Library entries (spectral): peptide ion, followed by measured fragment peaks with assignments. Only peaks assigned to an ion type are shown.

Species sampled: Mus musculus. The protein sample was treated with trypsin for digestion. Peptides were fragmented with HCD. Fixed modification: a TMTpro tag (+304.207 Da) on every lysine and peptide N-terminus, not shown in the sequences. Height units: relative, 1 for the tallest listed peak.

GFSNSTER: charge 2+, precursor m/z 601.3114
> 175.1189;1.00 = y(1)
> 592.3062;0.20 = p-H2O^2
> 1027.4978;0.20 = b(7)
> 509.3062;0.16 = b(2)
> 797.4127;0.16 = b(5)
> 596.3399;0.15 = b(3)
> 898.4637;0.15 = b(6)
> 158.0923;0.15 = y(1)-NH3
> 710.3812;0.14 = b(4)
> 693.3173;0.12 = y(6)
> 112.0868;0.11 = imm. R-NH3
> 388.1812;0.09 = y(3)-NH3
> 481.3141;0.08 = a(2)
> 589.2554;0.08 = y(5)-NH3
> 405.2101;0.08 = y(3)
> 362.2375;0.08 = b(1)
> 779.4066;0.07 = b(5)-H2O
> 578.3219;0.07 = b(3)-H2O
> 675.3032;0.06 = y(6)-H2O
> 769.4208;0.06 = a(5)
Probability: 0.99

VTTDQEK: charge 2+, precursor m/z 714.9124
> 404.2828;1.00 = b(1)
> 721.4049;0.91 = b(4)
> 1025.5438;0.85 = y(6)
> 708.4210;0.70 = y(3)
> 451.3201;0.62 = y(1)
> 978.5063;0.48 = b(6)
> 305.2144;0.45 = whole tag
> 376.2880;0.37 = a(1)
> 505.3306;0.30 = b(2)
> 849.4631;0.28 = b(5)
> 924.4967;0.23 = y(5)
> 823.4479;0.23 = y(4)
> 580.3626;0.23 = y(2)
> 691.3942;0.22 = y(3)-NH3
> 705.9086;0.18 = p-H2O^2
> 606.3793;0.14 = b(3)
> 690.4105;0.08 = y(3)-H2O
> 950.5115;0.07 = a(6)
> 562.3514;0.05 = y(2)-H2O
> 588.3665;0.05 = b(3)-H2O
> 821.4678;0.05 = a(5)
> 1007.5325;0.05 = y(6)-H2O
> 960.4948;0.03 = b(6)-H2O
Probability: 0.99